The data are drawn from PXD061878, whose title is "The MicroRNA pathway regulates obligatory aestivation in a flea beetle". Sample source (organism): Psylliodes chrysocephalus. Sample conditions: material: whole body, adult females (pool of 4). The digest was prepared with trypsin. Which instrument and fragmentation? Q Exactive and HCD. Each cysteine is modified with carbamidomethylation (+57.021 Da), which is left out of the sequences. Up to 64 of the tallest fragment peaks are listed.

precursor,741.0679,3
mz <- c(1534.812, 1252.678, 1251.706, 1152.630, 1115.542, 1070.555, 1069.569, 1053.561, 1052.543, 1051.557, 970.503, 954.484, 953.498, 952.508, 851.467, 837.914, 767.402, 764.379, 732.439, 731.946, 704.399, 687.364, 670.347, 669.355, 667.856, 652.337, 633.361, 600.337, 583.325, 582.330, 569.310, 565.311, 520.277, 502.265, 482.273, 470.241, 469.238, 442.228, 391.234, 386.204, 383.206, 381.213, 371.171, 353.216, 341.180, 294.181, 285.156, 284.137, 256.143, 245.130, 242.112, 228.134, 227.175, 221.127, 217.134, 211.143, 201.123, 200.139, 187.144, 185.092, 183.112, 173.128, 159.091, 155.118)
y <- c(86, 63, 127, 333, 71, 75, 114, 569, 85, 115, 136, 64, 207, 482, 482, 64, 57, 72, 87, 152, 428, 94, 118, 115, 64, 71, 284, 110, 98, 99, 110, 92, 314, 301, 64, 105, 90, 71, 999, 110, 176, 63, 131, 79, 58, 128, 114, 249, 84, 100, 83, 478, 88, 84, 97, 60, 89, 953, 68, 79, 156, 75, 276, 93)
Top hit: NLGTTISPWVVTTFALEPFK
Estimated probability: 0.99
PTMs: none | Molecular formula: C106H161N23O29 | Backbone bonds with an ion: 15 of 19 | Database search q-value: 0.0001 | Organism: Psylliodes chrysocephalus | Observed mass: 2220.182 Da | Residues the ladder does not order: N1-L2, T5-I6, P8-W9, F19-K20
Peaks accounted for: 294.181 y2 +FK; 391.234 y3 +P; 520.277 y4 +E; 633.361 y5 +L; 704.399 y6 +A; 851.467 y7 +F; 952.508 y8 +T; 1053.561 y9 +T; 1152.630 y10 +V; 1251.706 y11 +V; 228.134 b2 +NL; 285.156 b3 +G; 386.204 b4 +T; 600.337 b6 +TI; 687.364 b7 +S; 970.503 b9 +PW; 1069.569 b10 +V; 502.265 y4-H2O; 469.238 b5-H2O; 582.330 b6-H2O; 669.355 b7-H2O; 670.347 b7-NH3; 1051.557 b10-H2O; 1052.543 b10-NH3; 200.139 a2; 173.128 internal IS-CO; 183.112 internal IS-H2O; 185.092 internal SP; 201.123 internal IS; 217.134 internal PF-CO; 245.130 internal PF; 256.143 internal PW-CO; 284.137 internal PW; 371.171 internal SPW; 383.206 internal PWV; 470.241 internal SPWV; 482.273 internal PWVV; 583.325 internal PWVVT; 159.091 Imm-W